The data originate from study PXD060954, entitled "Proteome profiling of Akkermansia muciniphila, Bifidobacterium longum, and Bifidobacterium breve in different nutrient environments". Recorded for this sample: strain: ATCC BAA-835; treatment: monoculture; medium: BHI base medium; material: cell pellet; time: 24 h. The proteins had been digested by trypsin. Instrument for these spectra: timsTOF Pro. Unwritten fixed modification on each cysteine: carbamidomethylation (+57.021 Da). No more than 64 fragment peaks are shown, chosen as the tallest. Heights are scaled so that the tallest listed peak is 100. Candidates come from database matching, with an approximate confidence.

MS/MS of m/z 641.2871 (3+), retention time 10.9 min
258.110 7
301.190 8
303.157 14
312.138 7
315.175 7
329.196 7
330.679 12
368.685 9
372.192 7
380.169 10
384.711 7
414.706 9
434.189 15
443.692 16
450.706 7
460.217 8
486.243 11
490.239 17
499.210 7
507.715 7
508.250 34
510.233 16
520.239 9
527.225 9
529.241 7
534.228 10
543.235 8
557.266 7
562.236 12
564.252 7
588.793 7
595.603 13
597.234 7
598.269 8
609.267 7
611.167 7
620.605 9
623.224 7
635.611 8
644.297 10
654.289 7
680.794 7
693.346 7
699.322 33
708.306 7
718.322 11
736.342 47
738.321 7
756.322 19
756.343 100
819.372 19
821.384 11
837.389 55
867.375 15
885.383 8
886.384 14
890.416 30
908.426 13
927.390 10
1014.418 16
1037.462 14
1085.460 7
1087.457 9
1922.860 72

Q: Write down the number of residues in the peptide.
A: Peptide length = 18 residues.

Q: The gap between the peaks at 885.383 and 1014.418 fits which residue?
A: The residue mass of glutamate (E) is 129.043, which matches the gap of 129.035.

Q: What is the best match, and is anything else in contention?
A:
1. HPVSSPMTAEEGTAFHHS (prob. 0.99)

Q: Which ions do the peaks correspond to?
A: y3 +HHS 380.169, y5 +AF 598.269, y6 +T 699.322, y7 +G 756.343, y8 +E 885.383, y9 +E 1014.418, y9++ 507.715, y10 +A 1085.460, y10++ 543.235, y17+++ 595.603, b5 508.250, b6++ +P 303.157, b7 +M 736.342, b8 +T 837.389, b9 +A 908.426, b10 +E 1037.462, y8-H2O 867.375, y8-H2O++ 434.189, y10-H2O++ 534.228, b5-H2O 490.239, b8-H2O 819.372, b9-H2O 890.416, b10-H2O++ 510.233, parent-NH3+++ 635.611